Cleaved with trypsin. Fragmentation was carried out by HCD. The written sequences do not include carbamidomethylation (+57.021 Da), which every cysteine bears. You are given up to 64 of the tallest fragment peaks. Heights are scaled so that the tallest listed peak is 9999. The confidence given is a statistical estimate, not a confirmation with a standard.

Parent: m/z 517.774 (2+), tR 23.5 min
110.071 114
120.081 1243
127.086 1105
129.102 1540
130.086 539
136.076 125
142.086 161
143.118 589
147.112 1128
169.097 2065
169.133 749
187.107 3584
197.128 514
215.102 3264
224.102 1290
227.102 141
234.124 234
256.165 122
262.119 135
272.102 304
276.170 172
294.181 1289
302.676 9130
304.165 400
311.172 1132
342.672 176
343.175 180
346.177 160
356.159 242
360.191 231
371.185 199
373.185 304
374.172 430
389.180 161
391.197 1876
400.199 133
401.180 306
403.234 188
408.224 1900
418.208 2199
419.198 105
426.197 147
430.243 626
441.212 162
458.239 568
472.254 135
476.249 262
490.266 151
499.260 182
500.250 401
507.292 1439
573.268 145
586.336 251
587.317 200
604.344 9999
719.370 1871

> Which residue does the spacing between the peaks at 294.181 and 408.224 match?
The distance between the peaks is 114.043, which fits the residue mass of asparagine (N), 114.043.

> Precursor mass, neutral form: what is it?
A neutral mass of 1033.533 Da follows from (m/z − 1.00728) × 2.

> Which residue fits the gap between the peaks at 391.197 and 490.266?
For a gap of 99.069, the match is valine (V), with residue mass 99.068.

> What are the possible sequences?
1. KDFVHNFK (very high, 98%)

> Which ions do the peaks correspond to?
147.112: y1 | 294.181: y2 | 408.224: y3 | 391.197: b3 | 490.266: b4 | 371.185: b6(2+) | 129.102: y1-H2O | 130.086: y1-NH3 | 276.170: y2-H2O | 227.102: b2-NH3 | 373.185: b3-H2O | 374.172: b3-NH3 | 472.254: b4-H2O | 110.071: imm(H) | 120.081: imm(F)

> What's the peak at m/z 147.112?
m/z 147.112 is y1: the last residue (K), charge 1+.

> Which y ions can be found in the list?
y1, y2 and y3.

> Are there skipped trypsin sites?
1 found, after K1.

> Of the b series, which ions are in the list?
b3, b4 and b6.